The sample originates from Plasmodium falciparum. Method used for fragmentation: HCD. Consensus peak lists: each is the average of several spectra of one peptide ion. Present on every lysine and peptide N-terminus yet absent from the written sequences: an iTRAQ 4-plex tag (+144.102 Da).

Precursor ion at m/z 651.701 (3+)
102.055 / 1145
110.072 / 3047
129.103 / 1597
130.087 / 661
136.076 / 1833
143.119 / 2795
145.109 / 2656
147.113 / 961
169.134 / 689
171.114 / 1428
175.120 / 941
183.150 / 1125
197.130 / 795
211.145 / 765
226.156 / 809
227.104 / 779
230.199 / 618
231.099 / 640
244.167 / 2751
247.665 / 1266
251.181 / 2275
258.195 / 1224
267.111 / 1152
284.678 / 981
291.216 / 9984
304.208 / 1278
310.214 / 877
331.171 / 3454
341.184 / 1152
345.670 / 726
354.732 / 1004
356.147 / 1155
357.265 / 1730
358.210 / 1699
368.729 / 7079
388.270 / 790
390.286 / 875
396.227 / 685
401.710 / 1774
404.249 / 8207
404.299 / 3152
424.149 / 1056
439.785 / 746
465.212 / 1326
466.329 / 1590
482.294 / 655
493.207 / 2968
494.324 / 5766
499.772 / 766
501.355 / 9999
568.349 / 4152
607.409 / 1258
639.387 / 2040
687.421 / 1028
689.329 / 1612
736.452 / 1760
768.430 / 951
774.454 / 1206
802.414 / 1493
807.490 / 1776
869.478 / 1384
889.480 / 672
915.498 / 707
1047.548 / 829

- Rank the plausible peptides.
  #1 LVHIEAVGTDSGEPLK (firm)

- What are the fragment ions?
  y1+ 291.22 | y2+ 404.30 | y3+ 501.36 | y3++ 251.18 | y5+ 687.42 | y6+ 774.45 | y7+ 889.48 | y9+ 1047.55 | b1+ 258.20 | b2+ 357.27 | b3+ 494.32 | b3++ 247.67 | b4+ 607.41 | b4++ 304.21 | b5+ 736.45 | b5++ 368.73 | b6+ 807.49 | b6++ 404.25 | b8++ 482.29 | a1+ 230.20 | a3+ 466.33 | int AV-CO 143.12 | int AV 171.11 | int PL-CO 183.15 | int PL 211.15 | int EP 227.10 | E immonium 102.06 | H immonium 110.07 | tag ion 145.11

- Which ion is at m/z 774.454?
  You are looking at y6+ at m/z 774.454, which corresponds to the last 6 residues (SGEPLK), charge 1+.